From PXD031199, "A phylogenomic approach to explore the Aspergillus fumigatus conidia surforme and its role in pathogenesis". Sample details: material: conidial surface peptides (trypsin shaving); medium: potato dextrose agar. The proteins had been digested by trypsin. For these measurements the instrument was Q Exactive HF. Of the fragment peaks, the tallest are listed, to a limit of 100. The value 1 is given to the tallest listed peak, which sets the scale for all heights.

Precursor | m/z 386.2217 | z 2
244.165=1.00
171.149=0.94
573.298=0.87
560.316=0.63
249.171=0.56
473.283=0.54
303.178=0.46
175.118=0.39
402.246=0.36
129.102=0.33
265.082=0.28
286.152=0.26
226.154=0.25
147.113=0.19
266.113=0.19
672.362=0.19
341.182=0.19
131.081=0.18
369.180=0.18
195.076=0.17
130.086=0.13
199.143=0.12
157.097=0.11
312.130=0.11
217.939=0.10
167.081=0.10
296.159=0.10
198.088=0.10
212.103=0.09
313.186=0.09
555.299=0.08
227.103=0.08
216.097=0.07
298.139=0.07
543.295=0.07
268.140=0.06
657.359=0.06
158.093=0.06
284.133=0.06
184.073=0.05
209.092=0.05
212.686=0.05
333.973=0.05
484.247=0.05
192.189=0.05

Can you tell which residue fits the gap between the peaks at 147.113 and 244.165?
Spacing 97.052 -> proline (P), residue mass 97.053.

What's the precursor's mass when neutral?
Result 770.429 Da; calc: (m/z − 1.00728) × 2.

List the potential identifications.
1. VVGGTNPK: 98%

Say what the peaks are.
y1-H2O = 129.10; y1-NH3 = 130.09; y1 = 147.11; a2 = 171.15; int. GGT-H2O = 198.09; b2 = 199.14; int. GGT = 216.10; y2-H2O = 226.15; y2 = 244.17; b4 = 313.19; y3-NH3 = 341.18; y6 = 573.30; y7 = 672.36

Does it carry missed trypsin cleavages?
Zero.